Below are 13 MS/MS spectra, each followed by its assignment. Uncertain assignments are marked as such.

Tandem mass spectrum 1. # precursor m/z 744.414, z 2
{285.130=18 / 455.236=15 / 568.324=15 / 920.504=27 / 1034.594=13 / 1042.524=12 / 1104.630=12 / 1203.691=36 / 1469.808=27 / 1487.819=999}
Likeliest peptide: HFVALSTNTAK(lac)VK
How sure: 0.35
Could also be: anything else 0.65
Ions assigned:
| m/z | ion |
|---|---|
| 920.50 | y8 |
| 1104.63 | y10 |
| 1203.69 | y11 |
| 285.13 | b2 |
| 455.24 | b4 |
| 568.32 | b5 |
| 1042.52 | b10 |
| 1487.82 | precursor |

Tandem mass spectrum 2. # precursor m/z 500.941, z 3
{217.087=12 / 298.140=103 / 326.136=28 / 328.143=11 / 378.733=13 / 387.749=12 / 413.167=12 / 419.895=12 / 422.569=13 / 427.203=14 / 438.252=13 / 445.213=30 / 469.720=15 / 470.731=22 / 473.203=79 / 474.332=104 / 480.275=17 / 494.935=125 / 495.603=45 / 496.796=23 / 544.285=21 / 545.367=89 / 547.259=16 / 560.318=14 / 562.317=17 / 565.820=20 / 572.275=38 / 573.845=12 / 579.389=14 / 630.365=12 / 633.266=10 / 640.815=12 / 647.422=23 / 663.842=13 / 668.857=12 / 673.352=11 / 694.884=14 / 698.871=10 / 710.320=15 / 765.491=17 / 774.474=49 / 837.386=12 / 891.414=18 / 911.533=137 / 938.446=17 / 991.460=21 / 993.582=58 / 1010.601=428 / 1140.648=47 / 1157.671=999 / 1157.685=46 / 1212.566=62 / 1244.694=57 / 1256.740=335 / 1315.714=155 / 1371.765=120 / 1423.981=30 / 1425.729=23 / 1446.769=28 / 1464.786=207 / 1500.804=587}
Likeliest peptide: EDVFVHQTAIK(hib)K
How sure: 0.90
Order not shown by the fragments: Q7-T8, I10-K12
Ions assigned:
| m/z | ion |
|---|---|
| 474.33 | y3 |
| 545.37 | y4 |
| 774.47 | y6 |
| 911.53 | y7 |
| 1010.60 | y8 |
| 1157.67 | y9 |
| 1256.74 | y10 |
| 1371.77 | y11 |
| 378.73 | y6-H2O^2+ |
| 993.58 | y8-NH3 |
| 496.80 | y8-H2O^2+ |
| 1140.65 | y9-NH3 |
| 326.14 | b3-H2O |
| 473.20 | b4-H2O |
| 572.28 | b5-H2O |
| 837.39 | b7-H2O |
| 938.45 | b8-H2O |
| 469.72 | b8-H2O^2+ |
| 668.86 | b11-H2O^2+ |
| 494.94 | precursor-H2O^3+ |
| 1500.80 | precursor |

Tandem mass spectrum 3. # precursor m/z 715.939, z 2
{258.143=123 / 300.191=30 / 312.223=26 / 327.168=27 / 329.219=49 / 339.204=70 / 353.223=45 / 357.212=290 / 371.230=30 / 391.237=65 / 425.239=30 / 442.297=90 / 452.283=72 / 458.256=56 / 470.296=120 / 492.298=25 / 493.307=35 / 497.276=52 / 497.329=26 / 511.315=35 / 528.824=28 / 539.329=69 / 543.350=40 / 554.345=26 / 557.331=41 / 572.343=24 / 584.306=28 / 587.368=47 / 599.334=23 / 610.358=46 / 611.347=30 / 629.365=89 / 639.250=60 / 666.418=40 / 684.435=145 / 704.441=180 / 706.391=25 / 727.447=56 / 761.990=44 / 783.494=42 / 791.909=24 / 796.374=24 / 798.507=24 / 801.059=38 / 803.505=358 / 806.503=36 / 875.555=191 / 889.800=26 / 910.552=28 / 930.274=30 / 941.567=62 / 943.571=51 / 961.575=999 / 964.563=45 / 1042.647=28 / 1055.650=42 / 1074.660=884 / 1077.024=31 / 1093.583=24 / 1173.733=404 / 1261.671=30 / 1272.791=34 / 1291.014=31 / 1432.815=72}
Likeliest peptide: SAVVLSAVK(hib)VLMK
How sure: 0.90
Order not shown by the fragments: S1-A2, L11-K13
Ions assigned:
| m/z | ion |
|---|---|
| 391.24 | y3 |
| 704.44 | y5 |
| 803.51 | y6 |
| 961.58 | y8 |
| 1074.66 | y9 |
| 1173.73 | y10 |
| 587.37 | y10^2+ |
| 1272.79 | y11 |
| 258.14 | b3 |
| 357.21 | b4 |
| 470.30 | b5 |
| 557.33 | b6 |
| 727.45 | b8 |
| 941.57 | b9 |
| 943.57 | y8-H2O |
| 528.82 | y9-H2O^2+ |
| 339.20 | b4-H2O |
| 452.28 | b5-H2O |
| 610.36 | b7-H2O |
| 329.22 | a4 |
| 300.19 | int(VLS) |
| 371.23 | int(VLSA) |

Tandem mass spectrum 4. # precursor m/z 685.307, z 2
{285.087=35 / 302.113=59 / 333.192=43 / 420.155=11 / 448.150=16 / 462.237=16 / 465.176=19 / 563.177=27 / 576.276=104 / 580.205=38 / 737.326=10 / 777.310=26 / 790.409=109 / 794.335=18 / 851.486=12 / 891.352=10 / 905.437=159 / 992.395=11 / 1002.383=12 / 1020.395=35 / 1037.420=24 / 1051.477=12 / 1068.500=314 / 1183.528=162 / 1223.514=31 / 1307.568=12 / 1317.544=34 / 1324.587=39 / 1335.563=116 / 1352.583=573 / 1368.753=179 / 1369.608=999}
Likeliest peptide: WDYDK(hib)NEWK
How sure: 0.90
Organism: Mus musculus | Order not shown by the fragments: W8-K9
Ions assigned:
| m/z | ion |
|---|---|
| 333.19 | y2 |
| 462.24 | y3 |
| 576.28 | y4 |
| 790.41 | y5 |
| 905.44 | y6 |
| 1068.50 | y7 |
| 1183.53 | y8 |
| 302.11 | b2 |
| 465.18 | b3 |
| 580.21 | b4 |
| 794.34 | b5 |
| 1037.42 | b7 |
| 1051.48 | y7-NH3 |
| 777.31 | b5-NH3 |
| 891.35 | b6-NH3 |
| 1020.40 | b7-NH3 |
| 1369.61 | precursor |

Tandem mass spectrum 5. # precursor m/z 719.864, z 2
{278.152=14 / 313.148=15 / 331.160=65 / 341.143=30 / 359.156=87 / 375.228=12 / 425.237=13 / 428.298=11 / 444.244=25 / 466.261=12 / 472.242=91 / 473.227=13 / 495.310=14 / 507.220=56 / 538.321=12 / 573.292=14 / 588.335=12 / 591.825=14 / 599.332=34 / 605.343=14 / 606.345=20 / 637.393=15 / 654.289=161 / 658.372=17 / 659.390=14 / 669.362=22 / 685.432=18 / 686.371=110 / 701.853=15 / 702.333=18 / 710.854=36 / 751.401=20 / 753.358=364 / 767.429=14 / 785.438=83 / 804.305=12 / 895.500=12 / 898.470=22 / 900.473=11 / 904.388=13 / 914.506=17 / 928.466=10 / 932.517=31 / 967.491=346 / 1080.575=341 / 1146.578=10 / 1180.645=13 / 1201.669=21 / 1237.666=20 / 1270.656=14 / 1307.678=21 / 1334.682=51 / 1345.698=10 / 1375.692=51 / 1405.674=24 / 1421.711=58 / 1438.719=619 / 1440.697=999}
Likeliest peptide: SDGVIK(hib)VFNDMK
How sure: 0.90
Organism: Mus musculus | Order not shown by the fragments: S1-V4, N9-D10, M11-K12
Ions assigned:
| m/z | ion |
|---|---|
| 278.15 | y2 |
| 507.22 | y4 |
| 654.29 | y5 |
| 753.36 | y6 |
| 967.49 | y7 |
| 1080.58 | y8 |
| 359.16 | b4 |
| 472.24 | b5 |
| 686.37 | b6 |
| 785.44 | b7 |
| 341.14 | b4-H2O |
| 767.43 | b7-H2O |
| 331.16 | a4 |
| 444.24 | a5 |
| 658.37 | a6 |
| 710.85 | precursor-H2O^2+ |
| 1438.72 | precursor |

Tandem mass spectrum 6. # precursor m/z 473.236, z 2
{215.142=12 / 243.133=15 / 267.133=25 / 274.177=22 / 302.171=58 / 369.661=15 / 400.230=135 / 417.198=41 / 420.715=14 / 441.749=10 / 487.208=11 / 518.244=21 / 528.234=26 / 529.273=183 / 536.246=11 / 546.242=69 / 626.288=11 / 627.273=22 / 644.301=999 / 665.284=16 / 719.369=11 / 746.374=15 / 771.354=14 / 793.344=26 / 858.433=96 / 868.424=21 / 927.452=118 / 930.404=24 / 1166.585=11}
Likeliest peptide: SK(hib)DEPQR
How sure: 0.90
Organism: Mus musculus | Order not shown by the fragments: P5-Q6
Ions assigned:
| m/z | ion |
|---|---|
| 400.23 | y3 |
| 529.27 | y4 |
| 644.30 | y5 |
| 858.43 | y6 |
| 302.17 | b2 |
| 417.20 | b3 |
| 546.24 | b4 |
| 771.35 | b6 |
| 626.29 | y5-H2O |
| 627.27 | y5-NH3 |
| 420.72 | y6-H2O^2+ |
| 528.23 | b4-H2O |
| 274.18 | a2 |
| 518.24 | a4 |

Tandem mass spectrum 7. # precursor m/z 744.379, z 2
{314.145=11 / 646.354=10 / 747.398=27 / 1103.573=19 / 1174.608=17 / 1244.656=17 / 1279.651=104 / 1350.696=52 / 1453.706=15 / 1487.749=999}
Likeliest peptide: NQAADQITK(hib)LYH
How sure: 0.40
Could also be: anything else 0.60
Ions assigned:
| m/z | ion |
|---|---|
| 646.35 | y4 |
| 747.40 | y5 |
| 1103.57 | y8 |
| 1174.61 | y9 |
| 314.15 | b3 |
| 1487.75 | precursor |

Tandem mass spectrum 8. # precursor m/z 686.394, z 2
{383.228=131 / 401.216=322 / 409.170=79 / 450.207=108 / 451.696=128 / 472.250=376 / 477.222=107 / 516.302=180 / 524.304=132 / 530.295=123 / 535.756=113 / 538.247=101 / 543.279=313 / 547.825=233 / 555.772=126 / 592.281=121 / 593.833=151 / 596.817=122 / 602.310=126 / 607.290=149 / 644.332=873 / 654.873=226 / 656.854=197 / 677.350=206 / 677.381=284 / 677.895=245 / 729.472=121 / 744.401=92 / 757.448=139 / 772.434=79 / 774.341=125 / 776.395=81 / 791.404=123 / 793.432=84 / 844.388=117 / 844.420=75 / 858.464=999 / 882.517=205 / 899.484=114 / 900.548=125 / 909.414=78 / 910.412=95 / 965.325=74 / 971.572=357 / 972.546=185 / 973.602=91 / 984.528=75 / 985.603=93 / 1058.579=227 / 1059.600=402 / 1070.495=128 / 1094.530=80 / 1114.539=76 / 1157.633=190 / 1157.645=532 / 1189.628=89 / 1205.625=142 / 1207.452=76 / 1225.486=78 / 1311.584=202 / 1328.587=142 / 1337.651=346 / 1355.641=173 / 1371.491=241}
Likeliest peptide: TLVSLK(hib)TAAPER
How sure: 0.90
Organism: Mus musculus | Order not shown by the fragments: T1-L2, S4-L5, P10-R12
Ions assigned:
| m/z | ion |
|---|---|
| 401.22 | y3 |
| 472.25 | y4 |
| 543.28 | y5 |
| 644.33 | y6 |
| 858.46 | y7 |
| 1058.58 | y9 |
| 1157.65 | y10 |
| 971.57 | b9 |
| 383.23 | b4-H2O |
| 882.52 | b8-H2O |
| 677.38 | precursor-H2O^2+ |
| 516.30 | int(SLK(hib)T) |

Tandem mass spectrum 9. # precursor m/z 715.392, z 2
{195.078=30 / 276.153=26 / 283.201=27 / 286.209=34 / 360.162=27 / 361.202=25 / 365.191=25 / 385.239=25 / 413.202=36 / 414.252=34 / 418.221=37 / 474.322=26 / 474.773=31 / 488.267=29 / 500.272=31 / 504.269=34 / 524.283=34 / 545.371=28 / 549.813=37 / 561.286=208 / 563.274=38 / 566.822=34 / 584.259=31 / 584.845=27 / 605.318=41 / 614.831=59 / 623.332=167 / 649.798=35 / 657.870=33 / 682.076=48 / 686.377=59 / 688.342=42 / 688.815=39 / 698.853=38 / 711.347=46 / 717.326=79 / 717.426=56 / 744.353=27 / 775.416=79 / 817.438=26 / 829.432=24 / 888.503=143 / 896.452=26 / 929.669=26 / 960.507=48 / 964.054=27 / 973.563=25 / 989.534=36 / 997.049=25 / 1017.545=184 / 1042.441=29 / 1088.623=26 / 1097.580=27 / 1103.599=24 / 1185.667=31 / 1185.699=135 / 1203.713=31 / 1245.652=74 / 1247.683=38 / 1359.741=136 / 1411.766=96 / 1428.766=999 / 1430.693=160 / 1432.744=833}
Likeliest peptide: ALDLELK(hib)GDIEK
How sure: 0.90
Organism: Mus musculus | Order not shown by the fragments: A1-L2, D3-L4, D9-I10, E11-K12
Ions assigned:
| m/z | ion |
|---|---|
| 276.15 | y2 |
| 504.27 | y4 |
| 561.29 | y5 |
| 775.42 | y6 |
| 888.50 | y7 |
| 1017.55 | y8 |
| 1245.65 | y10 |
| 623.33 | y10^2+ |
| 500.27 | y8-H2O^2+ |

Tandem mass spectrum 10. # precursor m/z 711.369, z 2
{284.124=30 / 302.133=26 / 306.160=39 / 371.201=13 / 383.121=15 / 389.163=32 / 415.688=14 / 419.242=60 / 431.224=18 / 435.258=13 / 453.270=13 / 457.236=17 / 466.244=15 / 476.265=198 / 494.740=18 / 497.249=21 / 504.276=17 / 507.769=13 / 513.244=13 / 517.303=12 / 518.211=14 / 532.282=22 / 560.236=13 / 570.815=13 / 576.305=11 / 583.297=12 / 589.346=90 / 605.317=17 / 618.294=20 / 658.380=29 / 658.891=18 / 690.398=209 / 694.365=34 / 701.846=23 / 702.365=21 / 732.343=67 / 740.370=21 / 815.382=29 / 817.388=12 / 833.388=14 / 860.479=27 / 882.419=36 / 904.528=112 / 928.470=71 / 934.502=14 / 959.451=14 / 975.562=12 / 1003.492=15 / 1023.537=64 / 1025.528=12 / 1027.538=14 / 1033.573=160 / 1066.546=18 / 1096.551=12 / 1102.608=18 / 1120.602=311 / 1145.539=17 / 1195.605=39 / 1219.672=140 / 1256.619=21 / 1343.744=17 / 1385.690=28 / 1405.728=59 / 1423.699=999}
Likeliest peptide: DSVSEK(hib)TIGLMR
How sure: 0.90
Organism: Mus musculus | Order not shown by the fragments: D1-S2, M11-R12
Ions assigned:
| m/z | ion |
|---|---|
| 306.16 | y2 |
| 419.24 | y3 |
| 476.27 | y4 |
| 589.35 | y5 |
| 690.40 | y6 |
| 904.53 | y7 |
| 1033.57 | y8 |
| 1120.60 | y9 |
| 1219.67 | y10 |
| 302.13 | b3 |
| 389.16 | b4 |
| 518.21 | b5 |
| 732.34 | b6 |
| 833.39 | b7 |
| 1003.49 | b9 |
| 284.12 | b3-H2O |
| 815.38 | b7-H2O |
| 928.47 | b8-H2O |
| 702.37 | precursor-H2O^2+ |

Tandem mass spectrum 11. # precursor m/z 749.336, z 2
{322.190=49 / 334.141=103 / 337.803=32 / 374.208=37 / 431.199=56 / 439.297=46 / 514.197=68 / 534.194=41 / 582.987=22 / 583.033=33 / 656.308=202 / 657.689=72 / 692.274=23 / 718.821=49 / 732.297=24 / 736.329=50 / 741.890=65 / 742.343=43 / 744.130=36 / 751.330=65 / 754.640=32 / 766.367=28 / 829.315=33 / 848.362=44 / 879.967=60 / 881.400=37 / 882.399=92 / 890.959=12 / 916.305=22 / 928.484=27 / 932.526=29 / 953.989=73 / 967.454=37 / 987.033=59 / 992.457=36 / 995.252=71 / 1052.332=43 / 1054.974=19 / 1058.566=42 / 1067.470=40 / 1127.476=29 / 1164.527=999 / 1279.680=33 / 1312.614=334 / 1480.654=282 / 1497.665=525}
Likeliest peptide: GEFPWDDK(hib)DFR
How sure: 0.90
Organism: Mus musculus | Order not shown by the fragments: G1-E2, D7-D9, F10-R11
Ions assigned:
| m/z | ion |
|---|---|
| 322.19 | y2 |
| 766.37 | y5 |
| 881.40 | y6 |
| 1067.47 | y7 |
| 1164.53 | y8 |
| 656.31 | y9^2+ |
| 334.14 | b3 |
| 431.20 | b4 |
| 732.30 | b6 |
| 829.32 | b7-H2O |
| 1497.67 | precursor |
| 514.20 | int(PWDD) |

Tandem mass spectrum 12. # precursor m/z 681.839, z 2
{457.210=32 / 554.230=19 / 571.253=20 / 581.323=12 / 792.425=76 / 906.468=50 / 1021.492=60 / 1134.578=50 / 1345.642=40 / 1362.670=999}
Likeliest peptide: PMIDNPNYK(hib)GK
How sure: 0.90
Organism: Mus musculus | Order not shown by the fragments: P1-M2, P6-N7, Y8-K11
Ions assigned:
| m/z | ion |
|---|---|
| 581.32 | y4 |
| 792.43 | y6 |
| 906.47 | y7 |
| 1021.49 | y8 |
| 1134.58 | y9 |
| 457.21 | b4 |
| 571.25 | b5 |
| 554.23 | b5-NH3 |
| 1362.67 | precursor |

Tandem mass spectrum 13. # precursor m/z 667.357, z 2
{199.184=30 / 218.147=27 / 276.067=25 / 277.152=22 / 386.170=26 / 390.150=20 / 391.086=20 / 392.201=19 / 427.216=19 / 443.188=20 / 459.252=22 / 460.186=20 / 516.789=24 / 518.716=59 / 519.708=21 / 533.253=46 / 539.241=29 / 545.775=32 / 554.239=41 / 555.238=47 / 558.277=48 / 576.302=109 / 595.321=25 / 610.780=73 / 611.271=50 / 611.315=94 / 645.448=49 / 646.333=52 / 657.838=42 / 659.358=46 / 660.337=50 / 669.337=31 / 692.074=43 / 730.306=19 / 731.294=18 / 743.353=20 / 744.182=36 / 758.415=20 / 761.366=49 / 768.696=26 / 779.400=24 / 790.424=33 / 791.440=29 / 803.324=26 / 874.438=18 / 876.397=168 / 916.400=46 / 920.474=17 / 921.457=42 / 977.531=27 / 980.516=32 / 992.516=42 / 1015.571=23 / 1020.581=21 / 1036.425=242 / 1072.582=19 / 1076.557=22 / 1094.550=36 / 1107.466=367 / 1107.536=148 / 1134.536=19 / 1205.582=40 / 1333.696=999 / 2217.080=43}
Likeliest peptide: IIDAMK(hib)SQVDK
How sure: 0.40
Could also be: anything else 0.60
Ions assigned:
| m/z | ion |
|---|---|
| 576.30 | y5 |
| 790.42 | y6 |
| 921.46 | y7 |
| 992.52 | y8 |
| 1107.54 | y9 |
| 758.42 | b6 |
| 1072.58 | b9 |
| 199.18 | a2 |

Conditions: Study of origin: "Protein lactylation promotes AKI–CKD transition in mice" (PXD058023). The specimen is from Mus musculus. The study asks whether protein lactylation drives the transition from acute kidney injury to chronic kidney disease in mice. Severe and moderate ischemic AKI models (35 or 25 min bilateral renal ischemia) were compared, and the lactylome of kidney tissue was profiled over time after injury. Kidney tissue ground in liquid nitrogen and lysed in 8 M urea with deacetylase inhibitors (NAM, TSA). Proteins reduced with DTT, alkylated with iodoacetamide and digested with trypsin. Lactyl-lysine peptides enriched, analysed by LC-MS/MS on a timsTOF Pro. Proteins were proteolysed with trypsin. The instrument in this experiment was timsTOF Pro. Where isotope peaks gave a fragment's charge, it was converted to its singly charged m/z.